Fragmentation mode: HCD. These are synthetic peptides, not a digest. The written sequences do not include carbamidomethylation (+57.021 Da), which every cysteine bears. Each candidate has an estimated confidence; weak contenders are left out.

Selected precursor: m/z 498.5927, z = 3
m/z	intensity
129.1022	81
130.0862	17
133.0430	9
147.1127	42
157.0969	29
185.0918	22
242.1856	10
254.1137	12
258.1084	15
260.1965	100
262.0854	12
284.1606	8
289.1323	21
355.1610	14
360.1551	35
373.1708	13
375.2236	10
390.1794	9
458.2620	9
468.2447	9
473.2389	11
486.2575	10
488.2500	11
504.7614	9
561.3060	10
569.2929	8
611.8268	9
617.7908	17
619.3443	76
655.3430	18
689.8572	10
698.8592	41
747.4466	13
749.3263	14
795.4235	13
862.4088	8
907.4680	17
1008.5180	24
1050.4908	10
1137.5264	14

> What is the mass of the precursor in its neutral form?
1492.756 Da, where the mass equals 3 times (m/z − 1.00728).

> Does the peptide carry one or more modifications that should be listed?
Modifications to report: none.

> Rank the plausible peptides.
- PSSTLTCKPFDLK (confident)

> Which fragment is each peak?
y1-H2O (129.1022), y1-NH3 (130.0862), imm C(cam) (133.0430), y1 (147.1127), a2 (157.0969), b2 (185.0918), y2-H2O (242.1856), b3-H2O (254.1137), y2 (260.1965), int TC (262.0854), int CK (289.1323), b4-H2O (355.1610), int PFD (360.1551), b4 (373.1708), y3 (375.2236), int TCK (390.1794), a5 (458.2620), b5-H2O (468.2447), int PFDL (473.2389), b5 (486.2575), int KPFD (488.2500), y8++ (504.7614), y9++ (561.3060), b6-H2O (569.2929), y10++ (611.8268), b11++ (617.7908), y5 (619.3443), y11++ (655.3430), y12-H2O++ (689.8572), y12++ (698.8592), y7 (907.4680), y8 (1008.5180)

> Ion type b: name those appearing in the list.
b2, b4, b5 and b11.